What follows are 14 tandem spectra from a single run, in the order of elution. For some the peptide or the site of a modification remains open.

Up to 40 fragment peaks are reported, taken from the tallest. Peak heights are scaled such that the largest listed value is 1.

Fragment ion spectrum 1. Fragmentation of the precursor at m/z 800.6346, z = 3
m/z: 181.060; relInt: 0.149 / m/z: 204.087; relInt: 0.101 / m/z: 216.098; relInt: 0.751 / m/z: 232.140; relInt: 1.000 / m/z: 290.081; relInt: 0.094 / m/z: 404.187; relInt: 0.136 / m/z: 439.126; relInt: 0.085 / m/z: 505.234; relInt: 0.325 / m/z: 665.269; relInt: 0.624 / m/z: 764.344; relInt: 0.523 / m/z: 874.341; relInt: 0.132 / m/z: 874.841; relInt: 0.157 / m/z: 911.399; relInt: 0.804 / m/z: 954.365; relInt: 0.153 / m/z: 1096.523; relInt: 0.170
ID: SQM(+15.99)EC(+57.02)SC(+57.02)DC(+57.02)EGRFAC(+57.02)TGDGR with an M+1 precursor 0.90
Calculated mass: 2397.8501 Da
Matched intensity: 65%
Labelled peaks: b2 216.098, y2 232.140, int. EC(+57.02) 290.081, y4 404.187, y5 505.234, y6 665.269, y15 2+ 874.341, y15 2+ isotope 874.841, y16 2+ 954.365

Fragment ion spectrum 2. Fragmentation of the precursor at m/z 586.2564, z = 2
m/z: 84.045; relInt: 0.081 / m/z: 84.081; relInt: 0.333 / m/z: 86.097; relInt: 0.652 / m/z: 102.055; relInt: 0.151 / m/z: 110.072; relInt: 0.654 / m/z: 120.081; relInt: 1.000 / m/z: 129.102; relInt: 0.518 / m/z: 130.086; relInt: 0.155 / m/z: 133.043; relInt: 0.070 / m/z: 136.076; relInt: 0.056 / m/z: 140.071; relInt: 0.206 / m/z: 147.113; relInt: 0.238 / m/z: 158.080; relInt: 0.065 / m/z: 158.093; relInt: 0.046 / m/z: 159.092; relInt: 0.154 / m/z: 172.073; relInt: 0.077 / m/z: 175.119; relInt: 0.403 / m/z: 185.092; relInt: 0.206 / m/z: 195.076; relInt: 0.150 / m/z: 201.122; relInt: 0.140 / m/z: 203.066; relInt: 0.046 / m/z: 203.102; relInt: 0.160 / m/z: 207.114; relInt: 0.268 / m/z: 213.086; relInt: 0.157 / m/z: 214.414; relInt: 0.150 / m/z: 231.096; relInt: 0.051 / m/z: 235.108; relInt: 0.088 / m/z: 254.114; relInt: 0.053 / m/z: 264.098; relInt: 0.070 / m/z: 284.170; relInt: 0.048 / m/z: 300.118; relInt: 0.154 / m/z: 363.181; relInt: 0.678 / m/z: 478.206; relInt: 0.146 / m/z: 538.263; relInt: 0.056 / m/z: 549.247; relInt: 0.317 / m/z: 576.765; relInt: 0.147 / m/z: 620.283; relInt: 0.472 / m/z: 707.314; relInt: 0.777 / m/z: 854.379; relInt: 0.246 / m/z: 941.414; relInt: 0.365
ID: ETSFSAAN(+0.98)GMR 0.99
Calculated mass: 1170.4975 Da
Matched intensity: 57%
Labelled peaks: imm. E-H2O 84.045, a1 102.055, imm. F 120.081, y1-NH3 158.093, y1 175.119, a2 203.102, int. SF-CO 207.114, b2-H2O 213.086, b2 231.096, int. SF 235.108, b3-H2O 300.118, y3 363.181, y4 478.206, y5 549.247, y6 620.283, y7 707.314, y8 854.379, y9 941.414

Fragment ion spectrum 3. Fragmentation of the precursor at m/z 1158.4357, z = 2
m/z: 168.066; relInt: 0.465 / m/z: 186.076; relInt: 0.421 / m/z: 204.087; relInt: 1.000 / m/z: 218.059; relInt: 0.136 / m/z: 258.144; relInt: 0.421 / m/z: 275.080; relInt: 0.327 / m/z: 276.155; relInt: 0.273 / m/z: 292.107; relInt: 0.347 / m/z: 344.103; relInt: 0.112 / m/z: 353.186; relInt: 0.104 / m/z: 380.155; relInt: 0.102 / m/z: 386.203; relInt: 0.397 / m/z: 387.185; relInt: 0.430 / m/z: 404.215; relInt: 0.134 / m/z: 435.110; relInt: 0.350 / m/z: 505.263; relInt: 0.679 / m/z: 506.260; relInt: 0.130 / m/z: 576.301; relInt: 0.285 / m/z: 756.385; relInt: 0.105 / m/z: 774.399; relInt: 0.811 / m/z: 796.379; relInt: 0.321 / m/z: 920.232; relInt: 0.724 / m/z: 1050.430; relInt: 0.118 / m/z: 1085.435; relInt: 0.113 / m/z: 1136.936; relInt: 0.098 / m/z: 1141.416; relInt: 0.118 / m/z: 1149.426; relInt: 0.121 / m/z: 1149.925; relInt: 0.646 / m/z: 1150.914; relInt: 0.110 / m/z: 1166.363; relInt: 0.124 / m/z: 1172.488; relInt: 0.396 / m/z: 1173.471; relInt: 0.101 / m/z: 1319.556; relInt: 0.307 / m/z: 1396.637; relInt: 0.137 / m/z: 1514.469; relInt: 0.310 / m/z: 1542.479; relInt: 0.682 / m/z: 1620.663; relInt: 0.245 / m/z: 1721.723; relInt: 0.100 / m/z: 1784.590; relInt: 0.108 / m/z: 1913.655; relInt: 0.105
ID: C(+57.02)GGC(+57.02)C(+57.02)TSDVFSC(+57.02)EPTATQEK plus a sodium ion in place of a proton (+21.982 Da), site not determined 0.90
Labelled peaks: b2 218.059, y2-H2O 258.144, b3 275.080, y2 276.155, y3-H2O 386.203, y3-NH3 387.185, y3 404.215, b4 435.110, y4 505.263, y5 576.301, y7-H2O 756.385, y7 774.399, y9 1085.435, precursor-H2O 2+ 1149.426, precursor-NH3 2+ 1149.925, y10 1172.488, y11 1319.556, a13 1514.469, b13 1542.479, y14 1620.663, y15 1721.723

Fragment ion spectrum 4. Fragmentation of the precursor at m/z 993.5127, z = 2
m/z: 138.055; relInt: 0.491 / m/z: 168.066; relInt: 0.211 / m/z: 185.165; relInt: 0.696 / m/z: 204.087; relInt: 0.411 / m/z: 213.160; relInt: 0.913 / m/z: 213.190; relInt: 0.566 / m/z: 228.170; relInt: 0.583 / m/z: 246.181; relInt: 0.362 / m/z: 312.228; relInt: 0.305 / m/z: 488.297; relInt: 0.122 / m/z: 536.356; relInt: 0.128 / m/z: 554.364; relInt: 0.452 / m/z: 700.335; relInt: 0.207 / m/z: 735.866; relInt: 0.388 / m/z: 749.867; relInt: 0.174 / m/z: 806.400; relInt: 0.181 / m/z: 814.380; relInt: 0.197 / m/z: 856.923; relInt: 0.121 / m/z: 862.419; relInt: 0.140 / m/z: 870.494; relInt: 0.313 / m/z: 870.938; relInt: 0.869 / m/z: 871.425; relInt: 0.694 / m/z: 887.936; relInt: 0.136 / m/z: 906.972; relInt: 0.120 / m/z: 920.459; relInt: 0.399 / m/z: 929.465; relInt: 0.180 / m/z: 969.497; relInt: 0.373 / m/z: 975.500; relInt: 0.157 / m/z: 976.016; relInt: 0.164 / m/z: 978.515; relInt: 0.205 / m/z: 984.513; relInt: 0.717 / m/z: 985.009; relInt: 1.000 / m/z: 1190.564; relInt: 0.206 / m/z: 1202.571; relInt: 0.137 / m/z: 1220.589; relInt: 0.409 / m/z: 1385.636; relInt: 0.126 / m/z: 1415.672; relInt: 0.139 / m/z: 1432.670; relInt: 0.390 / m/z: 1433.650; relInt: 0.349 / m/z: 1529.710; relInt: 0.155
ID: VIVKNPDGSPAPGEVIEVK + a calcium ion in place of two protons (+37.947 Da) (site open) 0.90
Labelled peaks: a2 185.165, b2 213.160, y2-H2O 228.170, y2 246.181, b3 312.228, b5-H2O 536.356, b5 554.364, b14 2+ 700.335, b15 2+ 749.867, b16 2+ 806.400, b17-NH3 2+ 862.419, b17 2+ 870.938, b18 2+ 920.459, precursor-H2O 2+ 984.513, precursor-NH3 2+ 985.009, y12-H2O 1202.571, y12 1220.589, y14 1432.670, y15-NH3 1529.710

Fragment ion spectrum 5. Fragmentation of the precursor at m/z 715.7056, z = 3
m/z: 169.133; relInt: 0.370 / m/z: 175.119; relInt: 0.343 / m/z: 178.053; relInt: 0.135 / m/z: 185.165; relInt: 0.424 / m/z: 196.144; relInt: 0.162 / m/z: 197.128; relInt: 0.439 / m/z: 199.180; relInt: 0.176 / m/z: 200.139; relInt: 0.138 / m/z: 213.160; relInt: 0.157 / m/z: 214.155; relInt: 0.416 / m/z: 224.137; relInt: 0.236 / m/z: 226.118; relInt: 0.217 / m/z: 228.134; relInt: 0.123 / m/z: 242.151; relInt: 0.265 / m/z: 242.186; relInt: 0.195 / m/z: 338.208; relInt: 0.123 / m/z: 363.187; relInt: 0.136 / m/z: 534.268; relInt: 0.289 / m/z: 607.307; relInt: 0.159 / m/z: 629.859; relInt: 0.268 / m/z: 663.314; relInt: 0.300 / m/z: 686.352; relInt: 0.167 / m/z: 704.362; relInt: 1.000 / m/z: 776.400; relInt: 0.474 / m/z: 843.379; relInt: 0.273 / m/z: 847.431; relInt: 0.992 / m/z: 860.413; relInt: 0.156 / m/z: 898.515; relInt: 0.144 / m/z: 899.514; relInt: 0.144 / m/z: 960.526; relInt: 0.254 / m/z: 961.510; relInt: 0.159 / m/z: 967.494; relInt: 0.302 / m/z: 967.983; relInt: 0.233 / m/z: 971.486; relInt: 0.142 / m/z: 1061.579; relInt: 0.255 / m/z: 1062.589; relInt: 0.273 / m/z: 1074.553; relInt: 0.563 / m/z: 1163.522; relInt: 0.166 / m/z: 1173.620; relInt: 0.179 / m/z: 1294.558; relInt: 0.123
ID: KLQDENDKVNIAIEVMER with an M+1 precursor 0.99
Calculated mass: 2143.0943 Da
Matched intensity: 36%
Labelled peaks: y1 175.119, b2 242.186, y4 534.268, y5 663.314, y6 776.400, b7 843.379, y7 847.431, y8 960.526, b8 971.486, y9 1074.553, y10 1173.620

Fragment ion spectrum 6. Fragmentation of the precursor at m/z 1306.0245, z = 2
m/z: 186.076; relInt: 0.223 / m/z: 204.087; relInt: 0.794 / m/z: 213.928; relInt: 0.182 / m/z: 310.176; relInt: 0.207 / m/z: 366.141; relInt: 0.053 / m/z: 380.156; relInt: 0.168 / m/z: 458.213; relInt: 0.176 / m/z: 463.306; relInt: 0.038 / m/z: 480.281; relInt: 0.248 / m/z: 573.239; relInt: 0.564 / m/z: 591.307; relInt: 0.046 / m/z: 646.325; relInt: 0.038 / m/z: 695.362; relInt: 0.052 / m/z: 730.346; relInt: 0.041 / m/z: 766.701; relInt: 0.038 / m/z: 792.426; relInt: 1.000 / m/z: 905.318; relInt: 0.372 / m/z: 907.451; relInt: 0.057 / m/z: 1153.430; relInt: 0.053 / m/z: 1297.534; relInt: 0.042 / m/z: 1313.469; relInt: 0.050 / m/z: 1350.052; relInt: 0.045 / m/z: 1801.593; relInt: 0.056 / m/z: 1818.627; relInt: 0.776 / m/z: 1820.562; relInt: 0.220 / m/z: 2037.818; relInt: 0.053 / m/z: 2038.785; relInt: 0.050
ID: RWDDGC(+57.02)DFTC(+57.02)TC(+57.02)EDPSQGLYK with an M+1 precursor 0.99
Calculated mass: 2609.0257 Da
Matched intensity: 66%
Labelled peaks: y2 310.176, b3 458.213, y4 480.281, b4 573.239, y5-NH3 591.307, y6 695.362, y7 792.426, b7 905.318, y8 907.451, b9 1153.430, b10 1313.469, b14-NH3 1801.593, b14 1818.627, y17 2037.818

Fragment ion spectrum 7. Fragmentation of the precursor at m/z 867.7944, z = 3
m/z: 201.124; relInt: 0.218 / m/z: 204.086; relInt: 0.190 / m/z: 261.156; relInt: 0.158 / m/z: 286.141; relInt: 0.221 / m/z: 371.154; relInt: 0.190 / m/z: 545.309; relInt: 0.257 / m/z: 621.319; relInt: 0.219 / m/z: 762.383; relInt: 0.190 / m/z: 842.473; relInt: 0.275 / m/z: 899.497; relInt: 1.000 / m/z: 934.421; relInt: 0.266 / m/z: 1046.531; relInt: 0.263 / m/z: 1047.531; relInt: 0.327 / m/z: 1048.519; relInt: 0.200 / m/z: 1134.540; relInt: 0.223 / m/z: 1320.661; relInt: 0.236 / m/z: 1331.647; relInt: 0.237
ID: TVPGSESVKVTAIGDLM(+15.99)GPSINGLNK with an M+1 precursor 0.90
Calculated mass: 2599.3527 Da
Matched intensity: 62%
Labelled peaks: b2 201.124, y2 261.156, int. IGD 286.141, int. PGSE 371.154, y5 545.309, y8 842.473, y9 899.497, y10 1046.531, y10 isotope 1047.531

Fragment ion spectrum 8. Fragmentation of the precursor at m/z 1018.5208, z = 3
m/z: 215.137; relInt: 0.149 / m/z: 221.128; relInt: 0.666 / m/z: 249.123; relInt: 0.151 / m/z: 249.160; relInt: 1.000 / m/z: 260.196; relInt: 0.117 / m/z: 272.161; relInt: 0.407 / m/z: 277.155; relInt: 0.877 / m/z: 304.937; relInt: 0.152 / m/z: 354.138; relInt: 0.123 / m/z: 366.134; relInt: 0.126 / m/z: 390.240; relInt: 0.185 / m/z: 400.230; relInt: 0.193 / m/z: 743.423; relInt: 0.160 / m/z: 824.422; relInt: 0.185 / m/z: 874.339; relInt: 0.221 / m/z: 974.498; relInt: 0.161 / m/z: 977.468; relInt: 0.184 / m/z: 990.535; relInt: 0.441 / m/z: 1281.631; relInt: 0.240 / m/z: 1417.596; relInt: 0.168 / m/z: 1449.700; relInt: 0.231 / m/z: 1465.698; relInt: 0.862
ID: YILTPIYTVFKEC(+57.02)QEAEHSPELKEK with an M+1 precursor 0.60
Labelled peaks: a2 249.160, b2 277.155, int. EHS 354.138, b3 390.240, y6 743.423, y21 2+ 1281.631

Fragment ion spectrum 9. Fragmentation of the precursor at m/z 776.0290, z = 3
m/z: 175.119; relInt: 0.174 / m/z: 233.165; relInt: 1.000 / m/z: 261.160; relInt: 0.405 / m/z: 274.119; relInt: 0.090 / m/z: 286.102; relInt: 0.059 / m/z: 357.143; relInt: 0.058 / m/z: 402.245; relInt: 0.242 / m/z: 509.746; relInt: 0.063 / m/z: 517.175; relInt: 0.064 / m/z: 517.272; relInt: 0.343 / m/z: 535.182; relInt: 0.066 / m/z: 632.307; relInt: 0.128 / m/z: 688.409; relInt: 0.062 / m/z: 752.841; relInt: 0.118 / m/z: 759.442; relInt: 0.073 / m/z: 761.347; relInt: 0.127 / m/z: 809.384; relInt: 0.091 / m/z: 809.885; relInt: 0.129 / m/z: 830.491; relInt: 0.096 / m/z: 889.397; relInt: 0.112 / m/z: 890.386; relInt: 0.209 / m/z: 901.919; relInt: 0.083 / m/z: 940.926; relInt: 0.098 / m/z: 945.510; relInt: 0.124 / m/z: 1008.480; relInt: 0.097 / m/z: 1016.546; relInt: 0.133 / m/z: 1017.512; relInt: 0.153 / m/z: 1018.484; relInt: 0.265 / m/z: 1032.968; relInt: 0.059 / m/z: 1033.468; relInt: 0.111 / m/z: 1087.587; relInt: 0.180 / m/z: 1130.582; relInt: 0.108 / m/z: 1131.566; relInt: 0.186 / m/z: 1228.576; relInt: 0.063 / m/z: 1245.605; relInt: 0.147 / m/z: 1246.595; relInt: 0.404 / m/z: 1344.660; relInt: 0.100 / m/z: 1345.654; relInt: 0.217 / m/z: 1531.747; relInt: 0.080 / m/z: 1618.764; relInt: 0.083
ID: FLADC(+57.02)TSWVDIKEEN(+0.98)DLNR 0.98
Calculated mass: 2325.0583 Da
Matched intensity: 68%
Labelled peaks: y1 175.119, a2 233.165, b2 261.160, int. SW 274.119, y3 402.245, y8 2+ 509.746, y4 517.272, y5 632.307, y6 761.347, y13 2+ 809.885, y7 890.386, y8 1018.484, y17 2+ 1033.468, y9 1131.566, y10-H2O 1228.576, y10 1246.595, y11 1345.654, y12 1531.747, y13 1618.764

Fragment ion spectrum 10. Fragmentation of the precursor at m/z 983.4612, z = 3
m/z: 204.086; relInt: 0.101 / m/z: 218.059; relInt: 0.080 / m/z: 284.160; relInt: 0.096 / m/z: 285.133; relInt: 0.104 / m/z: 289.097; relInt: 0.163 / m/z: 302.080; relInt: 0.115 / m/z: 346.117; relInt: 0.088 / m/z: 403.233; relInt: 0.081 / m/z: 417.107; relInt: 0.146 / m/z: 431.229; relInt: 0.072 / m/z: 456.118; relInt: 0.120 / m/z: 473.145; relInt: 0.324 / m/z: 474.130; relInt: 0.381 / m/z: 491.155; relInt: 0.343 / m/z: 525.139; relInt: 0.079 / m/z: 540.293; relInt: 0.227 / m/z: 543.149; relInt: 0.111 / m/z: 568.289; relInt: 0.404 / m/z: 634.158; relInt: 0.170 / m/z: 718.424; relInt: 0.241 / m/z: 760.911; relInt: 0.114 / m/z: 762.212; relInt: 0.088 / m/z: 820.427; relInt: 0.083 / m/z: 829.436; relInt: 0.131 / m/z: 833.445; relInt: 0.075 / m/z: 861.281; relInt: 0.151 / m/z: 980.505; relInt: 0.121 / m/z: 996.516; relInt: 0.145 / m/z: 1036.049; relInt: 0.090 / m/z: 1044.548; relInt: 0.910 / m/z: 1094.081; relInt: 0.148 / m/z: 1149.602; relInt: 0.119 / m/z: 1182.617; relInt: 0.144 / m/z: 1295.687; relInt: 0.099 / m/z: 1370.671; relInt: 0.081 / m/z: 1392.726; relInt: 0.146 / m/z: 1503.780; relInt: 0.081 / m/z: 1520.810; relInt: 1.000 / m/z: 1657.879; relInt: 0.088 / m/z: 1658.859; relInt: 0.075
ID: unknown

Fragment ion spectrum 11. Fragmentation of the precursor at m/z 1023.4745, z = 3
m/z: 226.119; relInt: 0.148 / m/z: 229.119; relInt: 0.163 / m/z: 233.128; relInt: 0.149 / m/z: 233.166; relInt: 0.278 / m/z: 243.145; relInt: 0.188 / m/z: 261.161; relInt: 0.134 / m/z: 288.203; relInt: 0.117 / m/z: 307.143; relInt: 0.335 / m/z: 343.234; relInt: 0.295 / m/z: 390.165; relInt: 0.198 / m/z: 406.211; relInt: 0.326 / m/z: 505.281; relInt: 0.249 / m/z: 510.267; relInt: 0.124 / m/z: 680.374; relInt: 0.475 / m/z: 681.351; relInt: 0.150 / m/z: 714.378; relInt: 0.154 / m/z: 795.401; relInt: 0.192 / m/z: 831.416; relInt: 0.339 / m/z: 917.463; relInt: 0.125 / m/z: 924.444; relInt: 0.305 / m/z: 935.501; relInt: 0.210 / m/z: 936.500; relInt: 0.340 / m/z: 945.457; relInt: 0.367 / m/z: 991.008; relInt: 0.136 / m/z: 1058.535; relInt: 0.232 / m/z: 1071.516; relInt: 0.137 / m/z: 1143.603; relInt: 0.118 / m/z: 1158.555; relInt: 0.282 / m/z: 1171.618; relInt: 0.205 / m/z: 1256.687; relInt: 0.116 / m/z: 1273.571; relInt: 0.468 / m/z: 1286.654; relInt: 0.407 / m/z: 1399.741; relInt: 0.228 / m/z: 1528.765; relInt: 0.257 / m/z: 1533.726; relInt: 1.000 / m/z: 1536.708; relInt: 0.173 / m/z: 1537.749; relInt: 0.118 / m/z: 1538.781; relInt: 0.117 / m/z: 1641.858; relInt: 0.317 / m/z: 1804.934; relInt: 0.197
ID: VEITRN(+0.98)GLTGTIC(+57.02)DDSWDDNDAIVVC(+57.02)K with an M+1 precursor 0.90
Calculated mass: 3066.3910 Da
Matched intensity: 15%
Labelled peaks: b2 229.119, y2 307.143, y3 406.211, y4 505.281, b6 714.378, b11 1143.603, b12 1256.687

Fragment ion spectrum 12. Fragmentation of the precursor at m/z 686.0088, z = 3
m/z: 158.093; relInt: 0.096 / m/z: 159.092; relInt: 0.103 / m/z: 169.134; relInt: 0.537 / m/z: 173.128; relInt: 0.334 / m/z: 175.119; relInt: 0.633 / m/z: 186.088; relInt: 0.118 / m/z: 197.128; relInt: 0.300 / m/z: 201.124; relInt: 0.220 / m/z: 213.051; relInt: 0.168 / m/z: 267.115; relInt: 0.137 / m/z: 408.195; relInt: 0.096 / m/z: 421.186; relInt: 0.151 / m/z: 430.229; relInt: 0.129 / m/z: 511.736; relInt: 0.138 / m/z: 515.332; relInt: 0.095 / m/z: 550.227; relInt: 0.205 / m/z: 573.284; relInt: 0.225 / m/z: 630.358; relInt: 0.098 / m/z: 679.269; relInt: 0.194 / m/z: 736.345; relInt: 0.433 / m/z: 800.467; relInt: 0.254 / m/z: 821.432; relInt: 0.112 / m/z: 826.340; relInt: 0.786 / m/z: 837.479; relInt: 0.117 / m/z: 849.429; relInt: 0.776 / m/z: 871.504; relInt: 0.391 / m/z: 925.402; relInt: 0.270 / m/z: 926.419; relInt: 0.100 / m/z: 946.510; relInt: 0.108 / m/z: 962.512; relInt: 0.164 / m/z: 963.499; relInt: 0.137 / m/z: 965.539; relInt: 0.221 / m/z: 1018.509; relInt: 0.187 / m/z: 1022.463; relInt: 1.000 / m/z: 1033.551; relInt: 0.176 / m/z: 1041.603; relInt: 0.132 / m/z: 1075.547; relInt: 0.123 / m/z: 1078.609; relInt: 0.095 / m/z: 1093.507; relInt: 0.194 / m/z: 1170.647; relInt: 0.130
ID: KGQC(+57.02)VYLIAPVFEEMDR with an M+1 precursor 0.99
Calculated mass: 2053.9965 Da
Matched intensity: 66%
Labelled peaks: y1-NH3 158.093, int. PV-CO 169.134, y1 175.119, int. GQ 186.088, int. PV 197.128, y3 421.186, y8 2+ 511.736, y4 550.227, b5 573.284, y5 679.269, b6 736.345, a7 821.432, y6 826.340, b7 849.429, y7 925.402, b8 962.512, y8 1022.463, b9 1033.551, y9 1093.507

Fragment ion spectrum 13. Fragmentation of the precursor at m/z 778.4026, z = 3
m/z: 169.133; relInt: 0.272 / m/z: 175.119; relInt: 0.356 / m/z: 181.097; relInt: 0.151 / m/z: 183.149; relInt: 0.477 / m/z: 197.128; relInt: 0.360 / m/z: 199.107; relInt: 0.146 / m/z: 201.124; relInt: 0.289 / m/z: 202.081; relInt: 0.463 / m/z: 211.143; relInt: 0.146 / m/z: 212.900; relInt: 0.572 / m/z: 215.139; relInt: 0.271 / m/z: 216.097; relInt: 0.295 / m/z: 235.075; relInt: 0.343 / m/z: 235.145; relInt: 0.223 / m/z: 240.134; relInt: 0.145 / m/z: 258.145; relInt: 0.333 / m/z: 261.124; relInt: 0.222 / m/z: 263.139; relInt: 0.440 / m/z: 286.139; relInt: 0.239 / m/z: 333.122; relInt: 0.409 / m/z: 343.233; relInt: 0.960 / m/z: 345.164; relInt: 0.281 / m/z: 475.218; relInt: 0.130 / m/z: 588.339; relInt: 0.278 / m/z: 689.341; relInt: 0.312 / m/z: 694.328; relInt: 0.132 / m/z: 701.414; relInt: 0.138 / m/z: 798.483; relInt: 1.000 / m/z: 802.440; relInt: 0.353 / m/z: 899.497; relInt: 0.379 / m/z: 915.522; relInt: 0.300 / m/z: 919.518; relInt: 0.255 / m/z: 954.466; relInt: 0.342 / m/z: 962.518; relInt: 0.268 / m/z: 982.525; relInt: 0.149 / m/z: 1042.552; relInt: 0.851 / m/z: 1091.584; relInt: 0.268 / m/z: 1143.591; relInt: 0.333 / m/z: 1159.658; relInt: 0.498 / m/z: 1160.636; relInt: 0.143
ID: LTVEAMNIM(+15.99)GITPEEQSALLR with an M+1 precursor 0.35; or LTVEAM(+15.99)NIMGITPEEQSALLR with an M+1 precursor 0.25
Labelled peaks (first sequence): y1 175.119, b2-H2O 197.128, b2 215.139, y9 1042.552, y10 1143.591

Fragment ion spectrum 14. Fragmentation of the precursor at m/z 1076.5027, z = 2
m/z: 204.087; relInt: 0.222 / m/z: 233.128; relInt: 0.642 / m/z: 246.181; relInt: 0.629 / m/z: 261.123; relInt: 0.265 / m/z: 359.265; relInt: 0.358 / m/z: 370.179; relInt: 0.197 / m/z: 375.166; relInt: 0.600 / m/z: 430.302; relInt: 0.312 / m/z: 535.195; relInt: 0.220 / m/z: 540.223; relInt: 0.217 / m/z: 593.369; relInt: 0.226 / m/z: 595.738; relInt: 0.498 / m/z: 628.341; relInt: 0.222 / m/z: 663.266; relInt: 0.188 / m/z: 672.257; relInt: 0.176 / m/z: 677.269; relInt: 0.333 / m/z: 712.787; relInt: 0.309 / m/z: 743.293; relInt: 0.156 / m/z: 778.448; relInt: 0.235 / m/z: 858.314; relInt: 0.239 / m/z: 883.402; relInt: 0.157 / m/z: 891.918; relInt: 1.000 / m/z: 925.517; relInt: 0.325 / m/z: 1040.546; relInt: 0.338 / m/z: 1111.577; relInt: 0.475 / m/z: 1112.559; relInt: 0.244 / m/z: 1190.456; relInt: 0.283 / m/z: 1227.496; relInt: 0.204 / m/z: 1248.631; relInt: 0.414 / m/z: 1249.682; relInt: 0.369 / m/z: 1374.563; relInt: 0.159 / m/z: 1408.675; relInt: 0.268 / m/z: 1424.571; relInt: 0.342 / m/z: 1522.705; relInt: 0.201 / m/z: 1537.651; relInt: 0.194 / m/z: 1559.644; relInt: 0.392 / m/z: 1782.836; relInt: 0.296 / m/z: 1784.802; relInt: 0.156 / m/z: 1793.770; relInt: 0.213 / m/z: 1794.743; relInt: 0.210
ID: C(+39.99)IIPYNC(+57.02)HADFGQYALVK 0.70
Labelled peaks: int. PY-CO 233.128, y2 246.181, int. PY 261.123, y3 359.265, b3 370.179, int. PYN 375.166, y4 430.302, int. PYNC(+57.02) 535.195, y5 593.369, int. PYNC(+57.02)H 672.257, int. PYNC(+57.02)HA 743.293, y7 778.448, y15-NH3 2+ 883.402, y15 2+ 891.918, y8 925.517, y9 1040.546, y10 1111.577, b10 1227.496, y11 1248.631, b11 1374.563, y12 1408.675, y13 1522.705, b13 1559.644, y15 1782.836, b15 1793.770

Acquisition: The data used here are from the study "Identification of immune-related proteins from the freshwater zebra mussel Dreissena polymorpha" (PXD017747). Species sampled: Dreissena polymorpha. Peptides were generated by digestion with trypsin. Instrument of acquisition: Q Exactive HF.